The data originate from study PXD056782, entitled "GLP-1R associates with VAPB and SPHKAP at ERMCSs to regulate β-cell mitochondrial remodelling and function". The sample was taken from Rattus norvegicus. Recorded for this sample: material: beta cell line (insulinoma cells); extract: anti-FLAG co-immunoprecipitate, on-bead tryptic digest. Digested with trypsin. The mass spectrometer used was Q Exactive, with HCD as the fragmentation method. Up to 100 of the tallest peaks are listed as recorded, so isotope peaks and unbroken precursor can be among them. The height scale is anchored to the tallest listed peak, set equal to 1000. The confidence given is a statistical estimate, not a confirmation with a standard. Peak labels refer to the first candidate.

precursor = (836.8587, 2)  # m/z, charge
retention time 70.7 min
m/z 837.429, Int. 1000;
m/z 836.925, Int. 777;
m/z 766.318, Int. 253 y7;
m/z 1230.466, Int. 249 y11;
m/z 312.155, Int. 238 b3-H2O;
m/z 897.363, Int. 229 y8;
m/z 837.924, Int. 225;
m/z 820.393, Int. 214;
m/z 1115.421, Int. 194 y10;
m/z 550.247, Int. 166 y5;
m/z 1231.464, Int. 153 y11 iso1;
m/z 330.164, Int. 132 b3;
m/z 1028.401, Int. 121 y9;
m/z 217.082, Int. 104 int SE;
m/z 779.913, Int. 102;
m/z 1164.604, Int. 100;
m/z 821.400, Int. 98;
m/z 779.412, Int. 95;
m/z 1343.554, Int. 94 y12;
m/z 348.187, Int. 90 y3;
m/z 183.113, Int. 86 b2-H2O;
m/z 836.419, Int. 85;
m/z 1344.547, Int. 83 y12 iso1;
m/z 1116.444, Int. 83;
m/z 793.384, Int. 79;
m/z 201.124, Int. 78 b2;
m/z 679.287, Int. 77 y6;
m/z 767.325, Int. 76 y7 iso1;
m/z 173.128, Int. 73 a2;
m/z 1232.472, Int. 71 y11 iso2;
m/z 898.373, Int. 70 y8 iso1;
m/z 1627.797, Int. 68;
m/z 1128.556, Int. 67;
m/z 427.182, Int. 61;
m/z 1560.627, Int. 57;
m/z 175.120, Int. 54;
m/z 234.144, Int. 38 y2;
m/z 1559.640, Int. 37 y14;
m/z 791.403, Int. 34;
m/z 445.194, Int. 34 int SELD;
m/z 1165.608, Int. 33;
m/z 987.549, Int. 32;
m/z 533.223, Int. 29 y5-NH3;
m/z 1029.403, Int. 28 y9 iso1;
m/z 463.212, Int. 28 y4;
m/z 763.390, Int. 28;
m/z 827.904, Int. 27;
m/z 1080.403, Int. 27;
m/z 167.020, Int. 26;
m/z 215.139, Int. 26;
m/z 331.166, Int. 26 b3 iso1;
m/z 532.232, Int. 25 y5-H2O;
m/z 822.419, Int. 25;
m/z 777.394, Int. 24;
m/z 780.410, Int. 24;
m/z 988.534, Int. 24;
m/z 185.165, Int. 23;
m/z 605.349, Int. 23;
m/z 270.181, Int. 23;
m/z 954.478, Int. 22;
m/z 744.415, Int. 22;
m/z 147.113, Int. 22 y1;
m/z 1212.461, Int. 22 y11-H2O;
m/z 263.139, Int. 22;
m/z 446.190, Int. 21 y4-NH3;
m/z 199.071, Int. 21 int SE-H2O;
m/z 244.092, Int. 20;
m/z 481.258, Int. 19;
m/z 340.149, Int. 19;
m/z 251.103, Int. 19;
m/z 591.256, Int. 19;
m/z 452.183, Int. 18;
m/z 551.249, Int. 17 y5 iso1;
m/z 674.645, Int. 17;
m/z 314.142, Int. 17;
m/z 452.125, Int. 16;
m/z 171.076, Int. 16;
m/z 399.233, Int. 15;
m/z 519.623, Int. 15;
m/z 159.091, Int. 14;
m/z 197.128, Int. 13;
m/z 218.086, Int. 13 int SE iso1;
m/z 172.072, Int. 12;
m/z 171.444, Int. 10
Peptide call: ISELDSMMSESDNSK
Est. probability: 99%
Elemental formula: C65H109N17O30S2
Precursor mass error: +3.6 ppm
Bond coverage: 14 of 14
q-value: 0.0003
Protein's organism: Rattus norvegicus
Precursor neutral mass: 1671.703 Da
Order taken from the database: none